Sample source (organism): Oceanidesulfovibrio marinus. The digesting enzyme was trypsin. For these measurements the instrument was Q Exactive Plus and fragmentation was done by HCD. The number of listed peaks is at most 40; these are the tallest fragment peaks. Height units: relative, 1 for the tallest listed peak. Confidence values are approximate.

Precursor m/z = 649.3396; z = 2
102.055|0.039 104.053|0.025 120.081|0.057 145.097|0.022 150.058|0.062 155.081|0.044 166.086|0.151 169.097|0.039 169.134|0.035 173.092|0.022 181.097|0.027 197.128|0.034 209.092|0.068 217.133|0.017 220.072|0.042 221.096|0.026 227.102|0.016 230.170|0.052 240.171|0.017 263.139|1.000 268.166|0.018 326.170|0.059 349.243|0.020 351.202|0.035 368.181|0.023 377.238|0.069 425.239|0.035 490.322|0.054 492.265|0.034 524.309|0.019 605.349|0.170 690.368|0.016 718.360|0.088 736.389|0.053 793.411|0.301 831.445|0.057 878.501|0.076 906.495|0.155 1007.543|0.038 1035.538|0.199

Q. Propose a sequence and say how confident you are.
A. (+229.16)-FIDMGIEPF
Posterior probability: 0.99

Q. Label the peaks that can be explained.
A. 102.055 (immonium E), 104.053 (immonium M), 120.081 (immonium F), 166.086 (y1), 209.092 (int EP-18), 227.102 (int EP), 230.170 (intact tag), 263.139 (y2), 349.243 (a1), 377.238 (b1), 490.322 (b2), 605.349 (b3), 736.389 (b4), 793.411 (b5), 878.501 (a6), 906.495 (b6), 1007.543 (a7), 1035.538 (b7)

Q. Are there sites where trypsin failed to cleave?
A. Count: 0.